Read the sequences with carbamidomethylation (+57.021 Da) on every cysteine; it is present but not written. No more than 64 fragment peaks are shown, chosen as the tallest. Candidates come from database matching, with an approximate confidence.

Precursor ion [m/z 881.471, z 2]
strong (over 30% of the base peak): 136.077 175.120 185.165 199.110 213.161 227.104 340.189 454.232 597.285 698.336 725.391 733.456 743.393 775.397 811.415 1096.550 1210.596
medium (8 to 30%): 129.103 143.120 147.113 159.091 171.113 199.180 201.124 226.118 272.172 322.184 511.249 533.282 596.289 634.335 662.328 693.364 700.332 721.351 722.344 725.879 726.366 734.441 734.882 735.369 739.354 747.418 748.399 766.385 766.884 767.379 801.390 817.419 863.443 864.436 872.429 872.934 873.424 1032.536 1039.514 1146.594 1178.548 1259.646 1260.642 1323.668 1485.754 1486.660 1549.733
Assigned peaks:
175.120,y1
322.184,y2
597.285,y5
698.336,y6
811.415,y7
1039.514,y8
1096.550,y9
1210.596,y10
1323.668,y11
662.328,y11^2
775.397,y13^2
213.161,b2
533.282,y5-CH4SO
634.335,y6-CH4SO
747.418,y7-CH4SO
1146.594,y10-CH4SO
743.393,y13-CH4SO^2
766.385,y13-H2O^2
766.884,y13-NH3^2
185.165,a2
872.934,p-NH3^2
340.189,internal IPE
454.232,internal PELN
Peptide call: VIPELNGK[+100.0160]LTGM[+15.9949]AFR (high)
PTMs: succinylation on K8 and oxidation on M12
Elemental formula: C78H128N20O24S
Monoisotopic mass: 1760.9131 Da
Intensity explained: 49%
Cleavages seen: 10 of 14
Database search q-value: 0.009
Protein: Glyceraldehyde-3-phosphate dehydrogenase (GAPDH, P04406)
Organism: Homo sapiens

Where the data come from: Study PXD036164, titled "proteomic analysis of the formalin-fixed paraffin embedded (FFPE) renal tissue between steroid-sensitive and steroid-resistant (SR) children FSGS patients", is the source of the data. Organism of origin: Homo sapiens. Recorded for this sample: material: kidney biopsy, formalin-fixed paraffin-embedded; clinical group: focal segmental glomerulosclerosis (children). The proteins were cleaved with trypsin. These are HCD spectra acquired on Q Exactive HF.